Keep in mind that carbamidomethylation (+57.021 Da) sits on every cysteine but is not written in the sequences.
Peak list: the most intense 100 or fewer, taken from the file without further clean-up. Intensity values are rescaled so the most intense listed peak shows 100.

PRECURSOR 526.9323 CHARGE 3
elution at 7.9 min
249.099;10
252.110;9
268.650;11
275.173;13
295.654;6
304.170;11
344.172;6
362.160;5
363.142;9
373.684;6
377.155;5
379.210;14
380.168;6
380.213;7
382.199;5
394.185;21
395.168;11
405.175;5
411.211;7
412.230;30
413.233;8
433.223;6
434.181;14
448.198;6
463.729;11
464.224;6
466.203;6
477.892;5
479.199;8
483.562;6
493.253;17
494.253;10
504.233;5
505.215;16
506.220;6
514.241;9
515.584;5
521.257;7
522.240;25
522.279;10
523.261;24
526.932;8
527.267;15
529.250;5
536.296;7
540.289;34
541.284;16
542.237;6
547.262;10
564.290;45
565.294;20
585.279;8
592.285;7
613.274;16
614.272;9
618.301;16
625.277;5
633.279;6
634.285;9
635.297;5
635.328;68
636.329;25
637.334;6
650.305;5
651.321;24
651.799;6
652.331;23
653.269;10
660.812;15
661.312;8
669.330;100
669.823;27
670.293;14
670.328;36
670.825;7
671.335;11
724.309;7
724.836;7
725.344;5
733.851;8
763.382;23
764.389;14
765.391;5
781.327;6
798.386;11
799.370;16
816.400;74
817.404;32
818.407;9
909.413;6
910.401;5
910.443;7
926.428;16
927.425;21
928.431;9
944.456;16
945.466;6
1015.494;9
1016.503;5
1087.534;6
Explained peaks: 275.17 [y3], 412.23 [y4], 540.29 [y5], 669.33 [y6], 816.40 [y7], 944.46 [y8], 1015.49 [y9], 379.21 [b3], 493.25 [b4], 564.29 [b5], 635.33 [b6], 763.38 [b7], 382.20 [b7^2], 910.44 [b8], 523.26 [y5-17], 651.32 [y6-18], 798.39 [y7-18], 799.37 [y7-17], 927.43 [y8-17], 463.73 [y8-18^2], 464.22 [y8-17^2], 592.29 [y11-17^2], 660.81 [y12-17^2], 724.84 [y13-17^2], 547.26 [b5-17], 618.30 [b6-17], 373.68 [b7-17^2], 536.30 [a5], 521.26 [prec-17^3], 526.93 [prec^3], 252.11 [internal HN], 377.16 [internal EQH-18], 380.17 [internal QHN], 394.19 [internal HNAA], 395.17 [internal EQH], 405.18 [internal QFE], 466.20 [internal EQHA], 542.24 [internal FEQH], 380.21 [b3 M+1], 413.23 [y4 M+1], 494.25 [b4 M+1], 565.29 [b5 M+1], 636.33 [b6 M+1], 637.33 [b6 M+2], 661.31 [y12-17^2 M+1], 670.33 [y6 M+1], 671.34 [y6 M+2], 725.34 [y13-17^2 M+1], 764.39 [b7 M+1], 765.39 [b7 M+2], 817.40 [y7 M+1], 818.41 [y7 M+2], 928.43 [y8-17 M+1], 945.47 [y8 M+1], 1016.50 [y9 M+1]
Top hit: LQHNAAQFEQHAGK
Reliability: 99%
Modified residues: none
Chemical formula: C68H103N23O21
Mass error: +3.3 ppm
Matched intensity: 69%
Bonds covered: 9 of 13
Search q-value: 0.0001
Neutral mass: 1577.775 Da
Order not fixed by the main ion series: L1-H3, A12-K14

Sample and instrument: Material from Adineta vaga was analysed. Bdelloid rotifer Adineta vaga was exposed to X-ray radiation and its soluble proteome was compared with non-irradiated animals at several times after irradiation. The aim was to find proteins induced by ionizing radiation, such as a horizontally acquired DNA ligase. Conditions of this sample: material: whole animal soluble protein extract. Enzyme used for proteolysis: trypsin. MS instrument: timsTOF Pro.